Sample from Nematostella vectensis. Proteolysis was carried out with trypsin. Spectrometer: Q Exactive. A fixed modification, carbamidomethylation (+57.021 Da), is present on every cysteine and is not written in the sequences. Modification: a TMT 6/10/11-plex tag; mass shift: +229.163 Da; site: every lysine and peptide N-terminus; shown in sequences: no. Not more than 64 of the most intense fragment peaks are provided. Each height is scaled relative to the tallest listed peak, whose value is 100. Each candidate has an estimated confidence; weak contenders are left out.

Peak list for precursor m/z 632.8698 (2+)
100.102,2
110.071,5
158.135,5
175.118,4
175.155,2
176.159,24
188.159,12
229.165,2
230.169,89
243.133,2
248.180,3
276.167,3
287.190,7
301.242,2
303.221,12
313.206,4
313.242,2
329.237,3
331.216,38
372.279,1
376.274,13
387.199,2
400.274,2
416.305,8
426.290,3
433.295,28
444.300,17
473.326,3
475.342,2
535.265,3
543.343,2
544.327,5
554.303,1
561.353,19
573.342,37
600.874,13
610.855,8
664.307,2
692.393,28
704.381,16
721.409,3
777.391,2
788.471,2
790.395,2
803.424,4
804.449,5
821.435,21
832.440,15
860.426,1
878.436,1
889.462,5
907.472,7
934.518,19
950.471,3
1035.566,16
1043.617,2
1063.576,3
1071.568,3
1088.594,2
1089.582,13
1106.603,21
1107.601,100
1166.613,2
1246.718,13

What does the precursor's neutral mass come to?
(m/z − 1.00728) × 2 = 1263.725 Da.

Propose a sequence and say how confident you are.
TIEMQGK
Confidence: 0.99

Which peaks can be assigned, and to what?
230.169 tag ion; 243.133 internal IE; 303.221 a1; 331.216 b1; 376.274 y1; 416.305 a2; 426.290 b2-H2O; 433.295 y2; 444.300 b2; 543.343 y3-H2O; 544.327 y3-NH3; 561.353 y3; 573.342 b3; 692.393 y4; 704.381 b4; 803.424 y5-H2O; 804.449 a5; 821.435 y5; 832.440 b5; 889.462 b6; 934.518 y6

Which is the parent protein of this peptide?
Ras-related protein Rab-10 (NEMVEDRAFT_v1g160457, A7RMA6), residues 50 to 56.

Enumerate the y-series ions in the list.
y1, y2, y3, y4, y5 and y6.

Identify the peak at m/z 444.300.
Ion: b2. m/z: 444.300. Corresponds to the first 2 residues (TI), charge 1+.